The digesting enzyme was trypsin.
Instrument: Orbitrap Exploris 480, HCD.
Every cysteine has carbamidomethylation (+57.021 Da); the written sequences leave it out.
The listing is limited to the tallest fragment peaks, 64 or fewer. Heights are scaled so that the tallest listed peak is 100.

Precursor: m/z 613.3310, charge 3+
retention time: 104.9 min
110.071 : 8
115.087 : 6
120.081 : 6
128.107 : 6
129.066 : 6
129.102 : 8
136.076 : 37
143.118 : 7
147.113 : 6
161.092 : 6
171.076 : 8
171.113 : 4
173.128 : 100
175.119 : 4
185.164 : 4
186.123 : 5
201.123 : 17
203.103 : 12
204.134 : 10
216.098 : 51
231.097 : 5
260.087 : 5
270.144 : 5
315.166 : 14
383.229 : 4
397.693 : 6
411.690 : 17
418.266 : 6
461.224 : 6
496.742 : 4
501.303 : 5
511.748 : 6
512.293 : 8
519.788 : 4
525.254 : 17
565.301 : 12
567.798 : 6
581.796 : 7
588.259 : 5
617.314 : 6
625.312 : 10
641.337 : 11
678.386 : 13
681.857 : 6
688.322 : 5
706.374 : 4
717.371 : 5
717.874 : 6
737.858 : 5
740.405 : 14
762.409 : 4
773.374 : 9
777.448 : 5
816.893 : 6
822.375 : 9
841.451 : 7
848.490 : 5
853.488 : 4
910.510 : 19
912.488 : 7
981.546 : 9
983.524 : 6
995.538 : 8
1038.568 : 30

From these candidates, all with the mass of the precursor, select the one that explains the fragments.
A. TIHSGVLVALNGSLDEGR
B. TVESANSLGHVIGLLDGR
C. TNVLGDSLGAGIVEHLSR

Choose C, TNVLGDSLGAGIVEHLSR.

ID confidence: very high
Annotation:
- y1, 175.119
- y4, 512.293
- y5, 641.337
- y6, 740.405
- y7, 853.488
- y8, 910.510
- y9, 981.546
- y10, 1038.568
- y10²⁺, 519.788
- y15²⁺, 762.409
- b2, 216.098
- b3, 315.166
- internal-GDS, 260.087
- immonium H, 110.071